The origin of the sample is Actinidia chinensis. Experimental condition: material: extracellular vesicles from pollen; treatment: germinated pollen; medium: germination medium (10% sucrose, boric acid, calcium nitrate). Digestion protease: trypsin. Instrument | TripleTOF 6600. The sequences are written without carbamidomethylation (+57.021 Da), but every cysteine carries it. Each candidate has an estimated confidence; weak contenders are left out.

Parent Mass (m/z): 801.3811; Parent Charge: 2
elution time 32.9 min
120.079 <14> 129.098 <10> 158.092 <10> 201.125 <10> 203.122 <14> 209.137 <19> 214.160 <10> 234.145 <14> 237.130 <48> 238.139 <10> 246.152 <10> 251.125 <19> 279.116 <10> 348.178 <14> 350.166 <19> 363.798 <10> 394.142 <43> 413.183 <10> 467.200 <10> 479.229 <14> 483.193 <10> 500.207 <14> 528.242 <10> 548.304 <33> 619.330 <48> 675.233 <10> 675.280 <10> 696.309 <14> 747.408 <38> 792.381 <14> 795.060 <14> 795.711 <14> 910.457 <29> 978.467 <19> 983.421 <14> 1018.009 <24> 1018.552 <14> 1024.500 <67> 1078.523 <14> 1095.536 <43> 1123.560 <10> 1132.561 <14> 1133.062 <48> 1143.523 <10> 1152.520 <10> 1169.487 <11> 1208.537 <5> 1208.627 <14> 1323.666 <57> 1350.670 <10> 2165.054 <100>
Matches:
1) FMDLANYQASLNSK (99%)
Error: -4.9 ppm; Share of listed intensity explained: 46%; Protein: Proteasome-associated protein (CEY00_Acc30310, A0A2R6PFE5); Measured neutral mass: 1600.748 Da; Residues whose order the peaks leave open: F1-M2, S10-N12, S13-K14
Peak assignments:
ion	m/z
immonium F	120.079
y2	234.145
a2	251.125
b2	279.116
b3	394.142
y5	548.304
y6	619.330
b6-NH3	675.280
y7	747.408
precursor-H2O²⁺	792.381
y8	910.457
b8	983.421
y9	1024.500
y10-NH3	1078.523
y10	1095.536
y11	1208.627
y12	1323.666